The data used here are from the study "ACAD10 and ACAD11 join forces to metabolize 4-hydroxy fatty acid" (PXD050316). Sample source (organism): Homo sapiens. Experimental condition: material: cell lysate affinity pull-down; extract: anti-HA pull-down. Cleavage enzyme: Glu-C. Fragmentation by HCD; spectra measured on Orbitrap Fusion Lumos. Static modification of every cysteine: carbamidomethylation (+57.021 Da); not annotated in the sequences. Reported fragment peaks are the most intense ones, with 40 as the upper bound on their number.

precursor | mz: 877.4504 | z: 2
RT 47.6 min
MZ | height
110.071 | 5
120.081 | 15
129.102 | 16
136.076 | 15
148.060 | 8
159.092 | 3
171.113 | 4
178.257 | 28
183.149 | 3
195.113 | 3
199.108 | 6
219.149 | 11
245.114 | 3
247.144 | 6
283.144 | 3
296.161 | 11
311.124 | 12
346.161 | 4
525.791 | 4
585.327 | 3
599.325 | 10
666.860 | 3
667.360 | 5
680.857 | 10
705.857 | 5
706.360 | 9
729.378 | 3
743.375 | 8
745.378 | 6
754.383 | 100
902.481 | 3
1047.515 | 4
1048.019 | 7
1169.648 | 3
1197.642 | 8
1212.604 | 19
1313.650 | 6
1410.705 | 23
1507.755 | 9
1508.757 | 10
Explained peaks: 120.081: imm. F | 136.076: imm. Y | 148.060: y1 | 171.113: internal-PT-CO | 195.113: internal-PP | 199.108: internal-PT | 219.149: a2 | 247.144: b2 | 296.161: internal-PPT | 311.124: y2 | 705.857: y12^2+ | 745.378: y13-H2O^2+ | 754.383: y13^2+ | 1212.604: y10 | 1313.650: y11 | 1410.705: y12 | 1507.755: y13 | 1508.757: y13 13C
Best match: VFPPTPVRPAFSFYE
Match confidence: probable, 90%
Next best: none
Modified residues: none | Calculated mass: 1752.8875 Da | Matched intensity: 65% | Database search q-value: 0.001 | Observed mass: 1752.886 Da | Residues the ladder does not order: V1-F2, P6-F13